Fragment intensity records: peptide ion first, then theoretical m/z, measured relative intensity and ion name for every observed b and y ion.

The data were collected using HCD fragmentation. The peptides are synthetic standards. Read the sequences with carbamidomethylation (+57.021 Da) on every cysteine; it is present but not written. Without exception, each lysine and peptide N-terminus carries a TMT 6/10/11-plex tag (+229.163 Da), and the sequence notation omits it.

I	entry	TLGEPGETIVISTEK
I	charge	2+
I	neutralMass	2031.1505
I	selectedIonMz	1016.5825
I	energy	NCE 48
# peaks
pic 331.218 / 100 <b1>
pic 376.276 / 32 <y1>
pic 444.302 / 37 <b2>
pic 501.323 / 46 <b3>
pic 505.318 / 9 <y2>
pic 606.366 / 6 <y3>
pic 630.366 / 47 <b4>
pic 693.398 / 10 <y4>
pic 727.419 / 3 <b5>
pic 784.440 / 5 <b6>
pic 806.482 / 4 <y5>
pic 905.551 / 2 <y6>
pic 913.483 / 10 <b7>
pic 1014.531 / 4 <b8>
pic 1127.615 / 1 <b9>

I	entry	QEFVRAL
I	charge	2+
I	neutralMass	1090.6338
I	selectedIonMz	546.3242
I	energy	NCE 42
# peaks
pic 132.102 / 17 <y1>
pic 203.139 / 11 <y2>
pic 358.229 / 33 <b1>
pic 359.240 / 13 <y3>
pic 445.258 / 25 <b5²⁺>
pic 458.309 / 6 <y4>
pic 480.777 / 2 <b6²⁺>
pic 487.271 / 100 <b2>
pic 605.377 / 19 <y5>
pic 634.340 / 79 <b3>
pic 733.408 / 27 <b4>
pic 734.420 / 28 <y6>

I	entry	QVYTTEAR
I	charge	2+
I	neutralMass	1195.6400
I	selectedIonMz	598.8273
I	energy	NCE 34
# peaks
pic 175.119 / 31 <y1>
pic 246.156 / 100 <y2>
pic 358.229 / 26 <b1>
pic 375.199 / 3 <y3>
pic 457.297 / 19 <b2>
pic 620.361 / 13 <b3>
pic 721.408 / 12 <b4>
pic 740.357 / 13 <y6>
pic 822.456 / 10 <b5>
pic 839.426 / 18 <y7>
pic 951.498 / 54 <b6>
pic 1022.536 / 10 <b7>

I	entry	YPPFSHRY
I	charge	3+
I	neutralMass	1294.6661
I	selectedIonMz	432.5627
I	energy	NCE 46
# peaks
pic 238.124 / 1 <y3²⁺>
pic 338.182 / 4 <y2>
pic 393.234 / 100 <b1>
pic 475.241 / 3 <y3>
pic 490.286 / 2 <b2>
pic 562.273 / 7 <y4>
pic 709.342 / 2 <y5>
pic 806.394 / 1 <y6>

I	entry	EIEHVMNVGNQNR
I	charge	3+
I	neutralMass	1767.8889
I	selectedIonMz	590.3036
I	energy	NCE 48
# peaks
pic 175.119 / 14 <y1>
pic 289.162 / 4 <y2>
pic 359.213 / 63 <b1>
pic 369.703 / 33 <b4²⁺>
pic 417.220 / 3 <y3>
pic 419.237 / 2 <b5²⁺>
pic 472.297 / 42 <b2>
pic 531.263 / 2 <y4>
pic 588.285 / 11 <y5>
pic 601.339 / 100 <b3>
pic 687.353 / 4 <y6>
pic 738.398 / 9 <b4>
pic 801.396 / 6 <y7>
pic 932.437 / 5 <y8>

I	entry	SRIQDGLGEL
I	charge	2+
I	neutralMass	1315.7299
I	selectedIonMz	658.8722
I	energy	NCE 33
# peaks
pic 132.102 / 5 <y1>
pic 261.145 / 2 <y2>
pic 318.166 / 3 <y3>
pic 415.240 / 100 <b5²⁺>
pic 443.751 / 8 <b6²⁺>
pic 473.303 / 3 <b2>
pic 488.271 / 2 <y5>
pic 500.293 / 15 <b7²⁺>
pic 528.804 / 16 <b8²⁺>
pic 586.387 / 2 <b3>
pic 593.325 / 81 <b9²⁺>
pic 714.446 / 2 <b4>
pic 829.473 / 6 <b5>
pic 886.494 / 2 <b6>
pic 999.578 / 4 <b7>
pic 1056.600 / 3 <b8>
pic 1185.642 / 2 <b9>